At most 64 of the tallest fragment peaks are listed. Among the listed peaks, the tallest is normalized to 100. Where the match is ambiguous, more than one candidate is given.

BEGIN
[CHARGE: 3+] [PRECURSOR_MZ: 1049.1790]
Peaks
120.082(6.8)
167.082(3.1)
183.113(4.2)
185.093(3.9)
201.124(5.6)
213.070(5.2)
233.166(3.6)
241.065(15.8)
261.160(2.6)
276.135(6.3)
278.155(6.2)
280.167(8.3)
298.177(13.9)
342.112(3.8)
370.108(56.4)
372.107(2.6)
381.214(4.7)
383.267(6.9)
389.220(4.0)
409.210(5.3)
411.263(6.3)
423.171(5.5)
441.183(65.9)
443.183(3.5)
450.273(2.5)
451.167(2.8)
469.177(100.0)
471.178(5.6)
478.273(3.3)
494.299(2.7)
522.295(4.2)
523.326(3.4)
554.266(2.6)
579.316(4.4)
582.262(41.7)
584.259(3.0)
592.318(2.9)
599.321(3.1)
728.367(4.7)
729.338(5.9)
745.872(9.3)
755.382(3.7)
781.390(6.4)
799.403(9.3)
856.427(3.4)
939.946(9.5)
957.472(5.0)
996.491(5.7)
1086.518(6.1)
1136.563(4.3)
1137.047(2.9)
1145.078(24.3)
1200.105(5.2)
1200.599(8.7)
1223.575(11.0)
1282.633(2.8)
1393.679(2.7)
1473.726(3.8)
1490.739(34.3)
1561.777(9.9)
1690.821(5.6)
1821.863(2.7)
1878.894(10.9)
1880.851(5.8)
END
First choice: C(+39.99)PEVLFQPSLIGMEAPGIHETTYNSIMK (prob. 0.75)
Neutral mass: 3144.515 Da
Annotated peaks: imm(F) at 120.082; int. PS-H2O at 167.082; int. SL-H2O at 183.113; int. PS at 185.093; int. SL at 201.124; a2 at 213.070; int. LF-CO at 233.166; b2 at 241.065; int. LF at 261.160; int. FQ at 276.135; y2 at 278.155; int. PSL-H2O at 280.167; int. PSL at 298.177; a3 at 342.112; b3 at 370.108; int. LFQ at 389.220; int. PSLI at 411.263; a4 at 441.183; b4-H2O at 451.167; b4 at 469.177; y4 at 478.273; a5 at 554.266; b5 at 582.262; y5 at 592.318; int. PSLIGM at 599.321; b6 at 729.338; y13++ at 745.872; y6 at 755.382; y14++ at 781.390; y7 at 856.427; y17++ at 939.946; y8 at 957.472; y18++ at 996.491; y9 at 1086.518; b10-H2O at 1136.563; b21-NH3++ at 1137.047; y21++ at 1145.078; y22-H2O++ at 1200.105; y22-NH3++ at 1200.599; y10 at 1223.575; y23++ at 1282.633; y12 at 1393.679; y13-NH3 at 1473.726; y13 at 1490.739; y14 at 1561.777; y15 at 1690.821; y16 at 1821.863; y17 at 1878.894

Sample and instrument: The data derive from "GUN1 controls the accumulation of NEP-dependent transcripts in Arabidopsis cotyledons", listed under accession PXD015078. Sample species: Arabidopsis thaliana. The sample: strain: Col-0; genotype: wild type; material: seedlings (cotyledons); treatment: lincomycin; time: 6 days after sowing; extract: soluble protein fraction. The protease here was trypsin. What were the spectra measured on? Q Exactive.